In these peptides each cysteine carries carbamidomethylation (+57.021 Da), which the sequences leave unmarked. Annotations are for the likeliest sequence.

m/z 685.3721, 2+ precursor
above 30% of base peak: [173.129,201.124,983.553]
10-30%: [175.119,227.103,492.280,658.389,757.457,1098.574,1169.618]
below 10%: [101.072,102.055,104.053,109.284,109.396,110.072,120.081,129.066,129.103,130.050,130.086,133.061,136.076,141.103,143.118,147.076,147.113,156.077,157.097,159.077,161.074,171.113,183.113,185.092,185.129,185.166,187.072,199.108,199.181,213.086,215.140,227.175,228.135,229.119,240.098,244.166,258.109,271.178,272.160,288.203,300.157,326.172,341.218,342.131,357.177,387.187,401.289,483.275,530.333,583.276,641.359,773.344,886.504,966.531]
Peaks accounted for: 175.119 [y1 +R]; 288.203 [y2 +L]; 401.289 [y3 +I]; 530.333 [y4 +E]; 658.389 [y5 +Q]; 757.457 [y6 +V]; 886.504 [y7 +E]; 983.553 [y8 +P]; 492.280 [y8++]; 1098.574 [y9 +D]; 1169.618 [y10 +A]; 201.124 [b2 +SL]; 272.160 [b3 +A]; 387.187 [b4 +D]; 271.178 [y2-NH3]; 641.359 [y5-NH3]; 966.531 [y8-NH3]; 483.275 [y8-H2O++]; 183.113 [b2-H2O]; 173.129 [a2]; 244.166 [a3]; 159.077 [int. AD-CO]; 185.092 [int. DP-CO]; 185.129 [int. LA]; 187.072 [int. AD]; 199.108 [int. PE-CO]; 199.181 [int. IL-CO]; 213.086 [int. DP]; 227.103 [int. PE]; 227.175 [int. IL]; 228.135 [int. VQ]; 229.119 [int. EV]; 240.098 [int. QE-H2O]; 258.109 [int. QE]; 300.157 [int. LAD]; 326.172 [int. PEV]; 342.131 [int. DPE]; 357.177 [int. EVQ]; 583.276 [int. PEVQE]; 101.072 [imm Q]; 102.055 [imm E]
Possible sequences:
  SLADPEVQEILR [0.99]
Chemical formula: C59H100N16O21
Calculated monoisotopic mass: 1368.7249 Da
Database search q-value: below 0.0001
Neutral mass: 1368.730 Da

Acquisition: Cleaved with trypsin. Ion dissociation was performed by HCD.